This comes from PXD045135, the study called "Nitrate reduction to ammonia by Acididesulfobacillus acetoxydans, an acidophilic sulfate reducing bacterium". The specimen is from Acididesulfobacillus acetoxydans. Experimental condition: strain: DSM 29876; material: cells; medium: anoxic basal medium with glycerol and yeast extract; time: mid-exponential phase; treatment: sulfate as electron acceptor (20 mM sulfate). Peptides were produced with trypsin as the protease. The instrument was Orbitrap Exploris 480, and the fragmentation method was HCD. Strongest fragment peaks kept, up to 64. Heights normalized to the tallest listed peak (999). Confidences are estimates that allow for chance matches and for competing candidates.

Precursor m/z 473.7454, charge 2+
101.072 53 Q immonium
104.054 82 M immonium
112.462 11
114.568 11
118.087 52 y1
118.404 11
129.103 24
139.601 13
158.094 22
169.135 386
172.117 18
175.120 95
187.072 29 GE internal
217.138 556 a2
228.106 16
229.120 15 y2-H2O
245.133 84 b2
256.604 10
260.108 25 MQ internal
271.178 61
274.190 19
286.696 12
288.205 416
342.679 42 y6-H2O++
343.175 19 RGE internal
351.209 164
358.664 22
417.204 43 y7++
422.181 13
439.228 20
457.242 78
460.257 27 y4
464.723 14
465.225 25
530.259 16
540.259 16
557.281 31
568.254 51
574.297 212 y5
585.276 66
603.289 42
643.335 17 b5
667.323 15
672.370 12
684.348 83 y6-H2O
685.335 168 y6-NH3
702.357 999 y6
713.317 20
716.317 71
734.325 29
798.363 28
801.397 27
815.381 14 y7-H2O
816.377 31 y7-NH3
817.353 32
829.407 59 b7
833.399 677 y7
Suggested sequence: IMQNRGEV
Est. probability: 0.99
Molecular formula: C38H67N13O13S
Monoisotopic mass: 945.4702 Da
Error: +6.4 ppm
Share of listed intensity explained: 63%
Bond coverage: 6 of 7
Taxon: Acididesulfobacillus acetoxydans
Observed mass: 945.476 Da
Order not fixed by the main ion series: G6-E7